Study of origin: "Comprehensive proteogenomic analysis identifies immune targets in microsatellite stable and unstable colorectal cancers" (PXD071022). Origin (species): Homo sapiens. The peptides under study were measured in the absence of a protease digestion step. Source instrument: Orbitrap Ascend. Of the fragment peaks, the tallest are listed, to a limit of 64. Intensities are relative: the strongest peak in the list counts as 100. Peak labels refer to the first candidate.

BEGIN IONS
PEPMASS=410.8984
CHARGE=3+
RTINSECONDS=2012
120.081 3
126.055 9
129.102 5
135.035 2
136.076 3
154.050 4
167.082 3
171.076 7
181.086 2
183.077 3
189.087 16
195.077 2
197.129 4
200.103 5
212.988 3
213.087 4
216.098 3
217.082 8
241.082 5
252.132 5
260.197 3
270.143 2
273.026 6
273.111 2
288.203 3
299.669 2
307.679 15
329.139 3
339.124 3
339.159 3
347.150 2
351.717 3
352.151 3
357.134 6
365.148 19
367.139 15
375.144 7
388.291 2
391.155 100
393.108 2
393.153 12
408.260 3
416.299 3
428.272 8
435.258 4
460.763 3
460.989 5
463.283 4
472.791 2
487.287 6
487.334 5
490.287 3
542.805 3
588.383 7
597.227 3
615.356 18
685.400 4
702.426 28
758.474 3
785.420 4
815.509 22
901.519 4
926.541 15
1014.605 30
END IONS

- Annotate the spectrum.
  288.20 is y2, 416.30 is y3, 487.33 is y4, 588.38 is y5, 702.43 is y6, 351.72 is y6++, 815.51 is y7, 408.26 is y7++, 1014.61 is y9, 217.08 is b2, 685.40 is y6-NH3, 926.54 is y8-NH3, 463.28 is y8-H2O++, 189.09 is a2

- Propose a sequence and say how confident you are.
  SEAQINTAKRL
Confidence in the match: 99%

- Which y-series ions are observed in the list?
  y2, y3, y4, y5, y6, y7 and y9.

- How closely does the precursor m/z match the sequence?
  The calculated m/z comes out at 410.8982, for an error of +0.5 ppm.